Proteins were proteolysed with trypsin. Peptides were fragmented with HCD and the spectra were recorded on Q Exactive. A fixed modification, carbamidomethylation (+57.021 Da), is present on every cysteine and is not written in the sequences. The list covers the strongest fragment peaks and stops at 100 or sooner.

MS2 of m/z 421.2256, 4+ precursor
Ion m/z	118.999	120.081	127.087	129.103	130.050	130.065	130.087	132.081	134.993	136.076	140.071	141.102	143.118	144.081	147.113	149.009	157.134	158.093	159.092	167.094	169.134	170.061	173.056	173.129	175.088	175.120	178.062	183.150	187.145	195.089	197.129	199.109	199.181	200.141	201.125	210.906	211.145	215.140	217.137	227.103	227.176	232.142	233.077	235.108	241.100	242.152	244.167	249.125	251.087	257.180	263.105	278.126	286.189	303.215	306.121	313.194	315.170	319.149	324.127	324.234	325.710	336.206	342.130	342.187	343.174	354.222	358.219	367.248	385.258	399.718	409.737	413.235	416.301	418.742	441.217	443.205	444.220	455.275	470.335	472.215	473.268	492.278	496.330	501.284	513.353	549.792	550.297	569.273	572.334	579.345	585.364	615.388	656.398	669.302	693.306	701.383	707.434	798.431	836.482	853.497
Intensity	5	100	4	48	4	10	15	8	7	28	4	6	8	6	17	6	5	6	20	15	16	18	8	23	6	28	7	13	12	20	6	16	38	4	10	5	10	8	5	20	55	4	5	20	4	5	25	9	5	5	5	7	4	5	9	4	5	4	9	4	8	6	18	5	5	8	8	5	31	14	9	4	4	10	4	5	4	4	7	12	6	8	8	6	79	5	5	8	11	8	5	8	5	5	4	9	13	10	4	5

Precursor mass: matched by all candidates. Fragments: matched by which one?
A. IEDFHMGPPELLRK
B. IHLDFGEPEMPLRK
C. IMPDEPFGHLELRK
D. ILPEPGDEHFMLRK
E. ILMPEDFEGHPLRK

The answer is E, ILMPEDFEGHPLRK.

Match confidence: 0.99
Ions assigned:
120.081,immonium F
513.353,y4
227.176,b2
129.103,y1-H2O
199.181,a2
342.130,internal PED
147.113,y1
130.087,y1-NH3
707.434,y6
418.742,y7++
409.737,y7-H2O++
496.330,y4-NH3
358.219,b3
492.278,y8++
325.710,y5++
354.222,y6++
550.297,y9++ isotope
342.187,internal LMP
303.215,y2
549.792,y9++
257.180,y4++
367.248,internal PLR
836.482,y7
286.189,y2-NH3
416.301,y3
455.275,b4
200.141,y3-NH3++